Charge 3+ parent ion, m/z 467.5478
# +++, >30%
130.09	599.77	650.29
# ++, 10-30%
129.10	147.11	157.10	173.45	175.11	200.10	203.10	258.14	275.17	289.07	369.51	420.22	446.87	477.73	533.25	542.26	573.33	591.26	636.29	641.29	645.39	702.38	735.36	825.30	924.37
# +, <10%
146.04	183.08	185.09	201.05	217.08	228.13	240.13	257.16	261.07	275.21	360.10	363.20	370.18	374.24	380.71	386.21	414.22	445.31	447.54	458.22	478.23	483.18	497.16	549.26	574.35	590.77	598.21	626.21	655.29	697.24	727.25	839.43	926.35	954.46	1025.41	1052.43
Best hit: TTDEDHEAQVQK
Certainty: 99%
Also possible: none
Mods: none
Elemental formula: C56H89N17O25
Monoisotopic mass: 1399.6216 Da
Mass error: +0.0 ppm
Cleavages seen: 10 of 11
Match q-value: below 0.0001
Protein: Methionine--tRNA ligase (metG, A0ABV2FWE5)
Location: 99-110
Neutral mass: 1399.622 Da
Order not shown by the fragments: A8-Q9
Ion assignments:
129.10 → y1-18
130.09 → y1-17
147.11 → y1
175.11 → a2
185.09 → b2-18
200.10 → AQ internal
203.10 → b2
217.08 → TD internal
228.13 → QV internal
257.16 → y2-18
258.14 → y2-17
275.17 → y2
360.10 → DED internal
374.24 → y3
420.22 → y7^2
477.73 → y8^2
497.16 → DEDH internal
533.25 → y9-18^2
542.26 → y9^2
573.33 → y5
590.77 → y10-18^2
591.26 → y10-17^2
599.77 → y10^2
641.29 → y11-18^2
650.29 → y11^2
702.38 → y6
839.43 → y7
954.46 → y8

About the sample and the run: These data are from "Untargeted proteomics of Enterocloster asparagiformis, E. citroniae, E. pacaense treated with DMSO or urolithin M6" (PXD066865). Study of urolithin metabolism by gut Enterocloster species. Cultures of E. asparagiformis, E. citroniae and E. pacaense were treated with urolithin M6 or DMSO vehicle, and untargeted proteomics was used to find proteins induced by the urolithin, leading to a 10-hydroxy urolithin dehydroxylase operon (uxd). Sample conditions: material: cell lysate; treatment: vehicle (DMSO); time: 4 h. Digestion protease: trypsin. Data were collected on Orbitrap Fusion.